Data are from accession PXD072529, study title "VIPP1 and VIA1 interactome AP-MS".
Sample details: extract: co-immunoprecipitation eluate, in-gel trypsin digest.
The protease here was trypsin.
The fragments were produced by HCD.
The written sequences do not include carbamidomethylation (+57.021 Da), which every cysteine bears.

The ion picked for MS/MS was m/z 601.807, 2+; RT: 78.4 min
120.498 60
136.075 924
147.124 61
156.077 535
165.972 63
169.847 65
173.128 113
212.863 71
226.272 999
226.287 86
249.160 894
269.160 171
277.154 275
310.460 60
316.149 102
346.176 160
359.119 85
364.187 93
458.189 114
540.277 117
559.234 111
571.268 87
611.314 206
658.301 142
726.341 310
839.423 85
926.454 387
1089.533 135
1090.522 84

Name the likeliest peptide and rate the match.
LYSLDAGDVIH (0.99)

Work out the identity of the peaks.
136.075: imm Y | 156.077: y1 | 249.160: a2 | 269.160: y2 | 277.154: b2 | 316.149: int. SLD | 346.176: b3-H2O | 359.119: int. DAGD | 364.187: b3 | 540.277: y5 | 611.314: y6 | 726.341: y7 | 839.423: y8 | 926.454: y9